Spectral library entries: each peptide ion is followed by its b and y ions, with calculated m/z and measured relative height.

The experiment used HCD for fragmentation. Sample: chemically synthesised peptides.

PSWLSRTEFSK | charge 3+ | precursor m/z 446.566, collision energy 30
147.113 26 y1
185.092 15 b2
234.145 19 y2
371.171 1 b3
381.213 11 y3
427.722 7 y7^2+
479.243 5 b8^2+
484.264 15 y8^2+
510.256 2 y4
571.287 3 b5
577.304 44 y9^2+
620.820 100 y10^2+
854.437 17 y7
957.479 3 b8
967.521 22 y8

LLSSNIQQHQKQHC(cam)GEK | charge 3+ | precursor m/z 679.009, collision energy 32
147.113 2 y1
227.175 13 b2
314.207 3 b3
333.177 3 y3
493.208 7 y4
576.272 3 y9^2+
630.266 9 y5
704.331 4 y11^2+
758.325 3 y6
760.873 5 y12^2+
817.894 8 y13^2+
861.410 13 y14^2+
886.420 6 y7
904.926 100 y15^2+
944.958 2 b16^2+
961.469 16 y16^2+
1014.479 2 y8
1151.537 5 y9
1279.596 2 y10

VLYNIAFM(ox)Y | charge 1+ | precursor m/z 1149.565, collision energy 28
213.160 26 b2
329.117 61 y2
376.223 19 b3
476.185 70 y3
490.266 100 b4
547.222 30 y4
603.350 76 b5
660.306 28 y5
674.387 53 b6
774.349 12 y6
821.456 32 b7
937.412 9 y7
968.491 18 b8
1050.496 1 y8

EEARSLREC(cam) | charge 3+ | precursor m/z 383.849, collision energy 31
179.048 18 y1
410.708 57 y6^2+
421.728 9 b7^2+
446.227 100 y7^2+
464.192 46 y3
486.249 12 b8^2+
510.748 38 y8^2+
577.276 12 y4
664.308 35 y5

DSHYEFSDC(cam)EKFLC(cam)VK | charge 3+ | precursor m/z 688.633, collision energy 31
136.075 9 Imm-Y
147.113 50 y1
203.066 3 b2
246.181 26 y2
340.125 73 b3
397.733 11 y6^2+
406.212 33 y3
462.255 1 y7^2+
503.188 26 b4
519.296 30 y4
542.270 44 y8^2+
599.783 16 y9^2+
632.231 39 b5
643.299 27 y10^2+
666.364 64 y5
716.834 44 y11^2+
773.301 17 b12^2+
779.299 30 b6
781.355 47 y12^2+
794.459 33 y6
829.843 14 b13^2+
862.887 100 y13^2+
866.332 11 b7
909.859 3 b14^2+
923.502 17 y7
931.416 9 y14^2+
959.393 3 b15^2+
981.358 27 b8
1083.533 10 y8
1141.389 7 b9
1198.559 6 y9
1270.432 14 b10
1285.592 13 y10
1432.660 7 y11

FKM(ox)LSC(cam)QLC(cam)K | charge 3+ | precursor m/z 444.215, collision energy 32
147.113 44 y1
210.617 1 y3^2+
212.107 5 b3^2+
276.171 27 b2
307.143 100 y2
312.165 11 b5^2+
354.662 6 y5^2+
392.180 3 b6^2+
398.178 1 y6^2+
420.228 61 y3
423.206 17 b3
456.209 2 b7^2+
536.290 12 b4
548.286 23 y4
592.285 10 y9^2+
623.322 7 b5
708.317 31 y5
783.353 2 b6
795.349 12 y6
908.433 5 y7
911.411 3 b7
1055.468 1 y8

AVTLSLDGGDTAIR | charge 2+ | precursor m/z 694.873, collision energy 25
171.113 13 b2
175.119 5 y1
272.160 29 b3
288.203 2 y2
359.240 2 y3
385.245 10 b4
402.696 1 y8^2+
459.238 4 y9^2+
460.288 6 y4
472.277 13 b5
502.754 5 y10^2+
559.296 6 y11^2+
575.315 2 y5
585.361 4 b6
609.820 22 y12^2+
632.336 10 y6
659.354 1 y13^2+
689.358 15 y7
700.388 2 b7
757.409 1 b8
804.385 100 y8
917.469 46 y9
1004.501 72 y10
1117.585 15 y11
1218.632 12 y12